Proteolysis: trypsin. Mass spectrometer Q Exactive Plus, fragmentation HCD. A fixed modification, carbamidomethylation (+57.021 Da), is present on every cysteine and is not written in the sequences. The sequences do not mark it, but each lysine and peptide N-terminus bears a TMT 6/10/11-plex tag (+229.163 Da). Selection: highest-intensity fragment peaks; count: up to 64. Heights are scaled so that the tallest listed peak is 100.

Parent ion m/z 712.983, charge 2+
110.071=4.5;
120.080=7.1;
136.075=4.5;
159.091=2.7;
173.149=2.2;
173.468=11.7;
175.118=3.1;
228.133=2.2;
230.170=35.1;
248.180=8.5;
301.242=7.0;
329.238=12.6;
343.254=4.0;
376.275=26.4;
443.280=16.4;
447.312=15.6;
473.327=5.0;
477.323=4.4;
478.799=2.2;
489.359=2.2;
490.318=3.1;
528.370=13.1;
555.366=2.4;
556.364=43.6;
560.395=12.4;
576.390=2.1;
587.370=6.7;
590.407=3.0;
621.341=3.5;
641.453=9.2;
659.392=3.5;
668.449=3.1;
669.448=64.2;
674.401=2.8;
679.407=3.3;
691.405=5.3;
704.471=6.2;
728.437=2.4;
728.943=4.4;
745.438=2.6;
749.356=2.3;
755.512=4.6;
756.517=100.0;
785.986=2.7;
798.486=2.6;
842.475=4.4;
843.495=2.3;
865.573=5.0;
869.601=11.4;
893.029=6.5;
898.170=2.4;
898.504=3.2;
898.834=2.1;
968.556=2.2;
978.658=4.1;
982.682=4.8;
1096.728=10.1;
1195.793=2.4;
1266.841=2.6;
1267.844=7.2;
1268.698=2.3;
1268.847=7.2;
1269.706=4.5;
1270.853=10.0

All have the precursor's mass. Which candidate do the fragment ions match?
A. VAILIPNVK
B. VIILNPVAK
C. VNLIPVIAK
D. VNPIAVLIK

Candidate C.

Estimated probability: 99%
Peak assignments: 228.13 internal-NL, 230.17 whole tag, 301.24 a1, 329.24 b1, 376.28 y1, 443.28 b2, 447.31 y2, 528.37 a3, 556.36 b3, 560.40 y3, 641.45 y4-H2O, 669.45 b4, 704.47 p-NH3(2+), 756.52 y5, 865.57 b6, 869.60 y6, 978.66 b7, 982.68 y7, 1096.73 y8